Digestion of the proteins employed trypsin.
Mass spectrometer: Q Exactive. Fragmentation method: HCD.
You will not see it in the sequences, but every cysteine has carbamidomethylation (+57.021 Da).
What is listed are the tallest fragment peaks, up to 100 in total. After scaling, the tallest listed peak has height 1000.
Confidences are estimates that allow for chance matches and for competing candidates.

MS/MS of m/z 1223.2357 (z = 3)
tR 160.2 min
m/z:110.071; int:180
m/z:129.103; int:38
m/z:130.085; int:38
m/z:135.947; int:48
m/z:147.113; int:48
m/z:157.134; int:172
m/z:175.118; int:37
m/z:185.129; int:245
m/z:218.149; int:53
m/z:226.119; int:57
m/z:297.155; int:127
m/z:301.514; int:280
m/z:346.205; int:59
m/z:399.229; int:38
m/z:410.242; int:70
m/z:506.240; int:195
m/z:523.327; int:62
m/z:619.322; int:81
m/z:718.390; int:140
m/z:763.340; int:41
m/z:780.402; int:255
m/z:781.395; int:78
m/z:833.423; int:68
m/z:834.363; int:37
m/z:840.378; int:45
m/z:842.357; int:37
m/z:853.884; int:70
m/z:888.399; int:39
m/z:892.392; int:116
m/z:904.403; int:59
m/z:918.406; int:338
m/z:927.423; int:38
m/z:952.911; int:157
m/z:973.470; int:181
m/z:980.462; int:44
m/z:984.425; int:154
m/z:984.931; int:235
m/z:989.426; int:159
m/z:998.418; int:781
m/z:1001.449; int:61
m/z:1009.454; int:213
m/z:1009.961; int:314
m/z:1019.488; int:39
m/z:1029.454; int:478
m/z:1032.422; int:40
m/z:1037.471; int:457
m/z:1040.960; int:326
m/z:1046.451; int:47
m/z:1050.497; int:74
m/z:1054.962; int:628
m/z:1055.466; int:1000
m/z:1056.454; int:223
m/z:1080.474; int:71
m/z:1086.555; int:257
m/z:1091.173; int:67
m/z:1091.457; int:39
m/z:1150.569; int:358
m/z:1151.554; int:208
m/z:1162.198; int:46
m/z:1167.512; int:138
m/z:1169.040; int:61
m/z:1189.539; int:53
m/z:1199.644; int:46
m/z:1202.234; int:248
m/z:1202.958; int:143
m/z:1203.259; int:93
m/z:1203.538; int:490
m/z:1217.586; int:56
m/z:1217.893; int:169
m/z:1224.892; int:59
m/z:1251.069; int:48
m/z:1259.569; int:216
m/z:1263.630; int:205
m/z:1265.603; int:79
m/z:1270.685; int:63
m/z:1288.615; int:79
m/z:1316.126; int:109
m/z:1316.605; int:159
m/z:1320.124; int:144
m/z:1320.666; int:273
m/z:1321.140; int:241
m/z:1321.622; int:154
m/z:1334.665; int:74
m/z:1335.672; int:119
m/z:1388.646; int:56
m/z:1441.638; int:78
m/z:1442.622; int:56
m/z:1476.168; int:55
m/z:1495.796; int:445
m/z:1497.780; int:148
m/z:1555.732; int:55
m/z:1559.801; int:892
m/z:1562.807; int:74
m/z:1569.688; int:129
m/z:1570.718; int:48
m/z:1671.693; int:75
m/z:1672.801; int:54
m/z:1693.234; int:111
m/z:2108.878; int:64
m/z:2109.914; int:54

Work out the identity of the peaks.
y1 = 147.113 | y2 = 218.149 | y3 = 346.205 | y4 = 506.240 | y5 = 619.322 | y6 = 718.390 | y7 = 833.423 | y8 = 980.462 | y9 = 1037.471 | y10 = 1150.569 | y11 = 1263.630 | y12 = 1334.665 | y14 = 1559.801 | y14++ = 780.402 | y23++ = 1320.124 | y24++ = 1388.646 | b2 = 185.129 | b4 = 399.229 | b7 = 763.340 | b8 = 892.392 | b9 = 1029.454 | b13 = 1441.638 | b14 = 1569.688 | b15++ = 853.884 | b16++ = 918.406 | b17++ = 998.418 | b18 = 2108.878 | b18++ = 1054.962 | b20++ = 1167.512 | b22++ = 1259.569 | b23++ = 1316.126 | y1-H2O = 129.103 | y1-NH3 = 130.085 | y9-CH4SO = 973.470 | y10-CH4SO = 1086.555 | y11-CH4SO = 1199.644 | y12-CH4SO = 1270.685 | y14-CH4SO = 1495.796 | b17-H2O++ = 989.426 | b18-NH3++ = 1046.451 | b22-NH3++ = 1251.069 | a2 = 157.134 | a9 = 1001.449 | precursor-NH3+++ = 1217.586 | internal PQ = 226.119 | internal PQA = 297.155 | internal IPQA = 410.242 | internal PQAIL = 523.327 | Imm-H = 110.071 | b18++ 13C = 1055.466 | y12 13C = 1335.672

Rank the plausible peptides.
AIVDCGFEHPSEVQHECIPQAILGM[+15.9949]DVLCQAK [secure]

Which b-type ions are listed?
b2, b4, b7, b8, b9, b13, b14, b15, b16, b17, b18, b20, b22 and b23.